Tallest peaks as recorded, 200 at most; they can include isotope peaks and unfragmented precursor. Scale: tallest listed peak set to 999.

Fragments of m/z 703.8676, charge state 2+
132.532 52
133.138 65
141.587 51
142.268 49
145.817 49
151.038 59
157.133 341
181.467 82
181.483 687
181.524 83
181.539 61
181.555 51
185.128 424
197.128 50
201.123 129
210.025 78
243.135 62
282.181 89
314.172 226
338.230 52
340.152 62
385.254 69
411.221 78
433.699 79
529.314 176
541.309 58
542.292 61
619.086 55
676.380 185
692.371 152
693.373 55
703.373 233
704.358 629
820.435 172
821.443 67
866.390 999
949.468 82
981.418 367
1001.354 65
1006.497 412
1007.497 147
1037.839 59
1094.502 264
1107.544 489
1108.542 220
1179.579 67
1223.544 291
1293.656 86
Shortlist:
  LSVTGEQYGSPIR, 99%
Chemical formula: C61H99N17O21
Calculated monoisotopic mass: 1405.7201 Da
Precursor error: +0.4 ppm
Cleavages seen: 9 of 12
Protein's organism: Homo sapiens
Measured neutral mass: 1405.721 Da
Order taken from the database: G9-S10, P11-R13
Fragment annotation: [(201.123, "b2"), (282.181, "b3-H2O"), (385.254, "y3"), (529.314, "y5"), (692.371, "y6"), (693.373, "y6 isotope"), (820.435, "y7"), (821.443, "y7 isotope"), (949.468, "y8"), (1006.497, "y9"), (1007.497, "y9 isotope"), (1107.544, "y10"), (1108.542, "y10 isotope"), (1293.656, "y12")]

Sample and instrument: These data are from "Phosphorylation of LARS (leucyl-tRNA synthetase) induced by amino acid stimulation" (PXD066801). This sample is of Homo sapiens origin. Experimental condition: strain: HEK293T; material: cells; genotype: overexpression of FLAG-tagged LARS; extract: anti-FLAG affinity purification, in-gel digest of LARS band. Peptides were produced with trypsin as the protease. The mass spectrometer was Orbitrap Eclipse.